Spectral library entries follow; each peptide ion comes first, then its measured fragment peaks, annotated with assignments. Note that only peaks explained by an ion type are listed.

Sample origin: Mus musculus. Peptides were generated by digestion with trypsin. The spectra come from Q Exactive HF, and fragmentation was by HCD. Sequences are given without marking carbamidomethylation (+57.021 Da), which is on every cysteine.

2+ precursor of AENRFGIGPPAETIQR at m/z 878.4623
1581.791 [26] b(15)
1285.685 [22] y(12)
1239.602 [27] b(12)
1138.625 [9] y(11)
968.523 [50] y(9)
911.492 [22] y(8)
869.949 [40] precursor-NH3^2
869.449 [17] precursor-H2O^2
845.426 [14] b(8)
788.401 [16] b(7)
778.420 [100] y(14)^2
517.307 [21] y(4)
471.233 [9] b(4)
286.150 [9] y(2)-NH3
175.119 [47] y(1)
Confidence in the match: 99%